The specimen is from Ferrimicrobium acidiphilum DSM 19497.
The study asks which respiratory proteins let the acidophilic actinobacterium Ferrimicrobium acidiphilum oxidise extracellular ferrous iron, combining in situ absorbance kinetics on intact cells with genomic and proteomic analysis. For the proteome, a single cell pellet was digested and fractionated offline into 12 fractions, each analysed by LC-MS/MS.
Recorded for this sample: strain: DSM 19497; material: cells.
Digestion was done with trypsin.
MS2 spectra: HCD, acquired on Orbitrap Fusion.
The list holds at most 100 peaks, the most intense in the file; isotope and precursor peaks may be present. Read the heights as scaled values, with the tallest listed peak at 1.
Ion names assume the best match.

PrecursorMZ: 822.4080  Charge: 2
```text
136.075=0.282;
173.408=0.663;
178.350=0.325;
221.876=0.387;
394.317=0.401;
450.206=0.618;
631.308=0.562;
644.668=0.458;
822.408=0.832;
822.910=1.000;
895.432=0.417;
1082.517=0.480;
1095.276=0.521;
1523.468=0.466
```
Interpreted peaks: y(6) at 631.31, b(3) +(+42.01)-MIY at 450.21, parent 2+ at 822.41, immonium Y at 136.08, parent 2+ iso1 at 822.91
Candidates, best first:
1. (+42.01)-MIYLHELAPNEGSK (60%)
2. something else (40%)
Neutral mass: 1642.801 Da